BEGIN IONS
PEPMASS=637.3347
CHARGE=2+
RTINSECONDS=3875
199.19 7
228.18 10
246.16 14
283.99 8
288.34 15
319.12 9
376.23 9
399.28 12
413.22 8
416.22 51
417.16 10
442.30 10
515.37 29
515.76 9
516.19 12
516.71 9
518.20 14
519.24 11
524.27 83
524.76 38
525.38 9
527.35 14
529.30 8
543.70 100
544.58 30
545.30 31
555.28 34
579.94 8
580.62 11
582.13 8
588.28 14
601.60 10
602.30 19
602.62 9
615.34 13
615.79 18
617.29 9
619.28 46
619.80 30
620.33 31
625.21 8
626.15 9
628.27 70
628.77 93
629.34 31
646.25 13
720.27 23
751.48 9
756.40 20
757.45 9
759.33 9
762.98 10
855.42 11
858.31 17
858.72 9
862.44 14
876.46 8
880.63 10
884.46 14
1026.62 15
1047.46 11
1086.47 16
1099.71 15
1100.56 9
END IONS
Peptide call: SC[+57.0215]AAQQLVQLR
Confidence: secure, 99%
Molecular formula: C52H92N18O17S | Calculated mass: 1272.6609 Da | Precursor error: -4.7 ppm | Matched intensity: 28% | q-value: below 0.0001 | Protein's organism: Prymnesium parvum | Stretches of unproven order: S1-C2
What each peak is: y2 288.34; b3 319.12; y3-NH3 399.28; y3 416.22; y3 M+1 417.16; y4 515.37; b5 518.20; parent-H2O++ 628.77; b6 646.25; y6 756.40; y6 M+1 757.45; b7 759.33; b8 858.31; y7 884.46; y9 1026.62; b10 1099.71; b10 M+1 1100.56

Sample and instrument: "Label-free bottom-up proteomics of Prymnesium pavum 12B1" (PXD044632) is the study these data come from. This sample is of Prymnesium parvum origin. Recorded for this sample: strain: 12B1; material: lyophilized cell pellet; extract: tryptic peptides (urea/SDS lysate). The proteins were cleaved with trypsin. MS2 spectra: CID, acquired on Orbitrap Fusion. Fragments were measured at unit resolution, so match them within 0.5 m/z.